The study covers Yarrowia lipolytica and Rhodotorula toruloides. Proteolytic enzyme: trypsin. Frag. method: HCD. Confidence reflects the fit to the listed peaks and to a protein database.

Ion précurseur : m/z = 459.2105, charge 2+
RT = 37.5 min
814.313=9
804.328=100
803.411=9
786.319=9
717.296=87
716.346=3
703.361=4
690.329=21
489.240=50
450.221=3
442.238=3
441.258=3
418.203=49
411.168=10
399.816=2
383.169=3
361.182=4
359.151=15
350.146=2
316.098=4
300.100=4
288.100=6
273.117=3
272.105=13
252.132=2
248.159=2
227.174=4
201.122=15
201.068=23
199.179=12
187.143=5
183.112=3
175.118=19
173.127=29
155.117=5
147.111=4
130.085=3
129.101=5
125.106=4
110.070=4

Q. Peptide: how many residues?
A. 8 amino acid residues.

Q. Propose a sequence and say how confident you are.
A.
* LSC[+125.0477]AGADR - 99%

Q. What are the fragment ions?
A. {"y7": 804.328, "y6": 717.296, "y5": 489.240, "y4": 418.203, "a2": 173.127, "y1": 175.118, "b2": 201.122, "y6²⁺": 359.151, "internal-C[+125.0477]A-CO": 272.105, "b3-H2O": 411.168, "y7-H2O": 786.319, "internal-SC[+125.0477]-CO": 288.100, "internal-C[+125.0477]A": 300.100, "y3": 361.182, "internal-SC[+125.0477]": 316.098, "b2-H2O": 183.112, "y2-NH3": 273.117, "y6-H2O²⁺": 350.146}

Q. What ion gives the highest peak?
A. You are looking at y7 at m/z 804.328, which corresponds to the last 7 residues (SCAGADR), charge 1+.

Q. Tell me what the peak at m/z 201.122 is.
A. Assignment for m/z 201.122: b2, i.e. the first 2 residues (LS), charge 1+.